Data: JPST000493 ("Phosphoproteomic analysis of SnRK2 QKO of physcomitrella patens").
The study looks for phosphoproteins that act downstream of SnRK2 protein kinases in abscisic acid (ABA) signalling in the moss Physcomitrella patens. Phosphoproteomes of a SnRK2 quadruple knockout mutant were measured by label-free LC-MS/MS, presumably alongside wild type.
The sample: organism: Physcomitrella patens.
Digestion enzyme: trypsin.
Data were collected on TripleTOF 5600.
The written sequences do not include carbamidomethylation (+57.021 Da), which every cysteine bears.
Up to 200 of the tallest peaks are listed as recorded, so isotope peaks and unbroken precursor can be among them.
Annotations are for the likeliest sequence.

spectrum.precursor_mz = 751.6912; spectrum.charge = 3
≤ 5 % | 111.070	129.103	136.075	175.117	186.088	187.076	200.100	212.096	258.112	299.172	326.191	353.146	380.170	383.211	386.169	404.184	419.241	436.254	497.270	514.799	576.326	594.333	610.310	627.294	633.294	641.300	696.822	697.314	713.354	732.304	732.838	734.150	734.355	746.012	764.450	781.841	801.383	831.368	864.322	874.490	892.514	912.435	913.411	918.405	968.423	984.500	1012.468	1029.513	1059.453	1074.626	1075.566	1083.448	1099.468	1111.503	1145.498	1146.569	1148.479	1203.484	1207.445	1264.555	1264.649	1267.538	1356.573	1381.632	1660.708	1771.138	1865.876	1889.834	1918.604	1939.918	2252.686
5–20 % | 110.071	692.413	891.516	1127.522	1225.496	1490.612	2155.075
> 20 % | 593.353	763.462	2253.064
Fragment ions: 2253.064 [prec] | 593.353 [y(5)] | 763.462 [y(7)] | 1127.522 [b(11)-H3PO4] | 891.516 [y(8)] | 110.071 [imm(H)] | 692.413 [y(6)] | 1225.496 [b(11)] | 1490.612 [b(13)] | 874.490 [y(8)-NH3] | 258.112 [b(3)] | 1660.708 [b(15)] | 419.241 [int PLAH] | 383.211 [y(3)] | 175.117 [y(1)] | 746.012 [prec-NH3+++] | 576.326 [y(5)-NH3] | 1012.468 [b(10)-H3PO4] | 696.822 [b(13)-H3PO4++] | 864.322 [b(8)] | 892.514 [y(8) iso1] | 913.411 [b(9)-H3PO4] | 514.799 [y(9)++] | 299.172 [int QAV] | 1264.555 [b(12)-H3PO4]
Sequence: AADS[Phospho]PARDFVDHQAVPLAHR (confidence 99%)
Elemental formula: C94H146N31O32P
Calculated monoisotopic mass: 2252.0488 Da
Cleavages seen: 9 of 19
Observed mass: 2252.052 Da
Order not fixed by the main ion series: A1-D3, S4-D8, F9-D11, P16-L17, A18-H19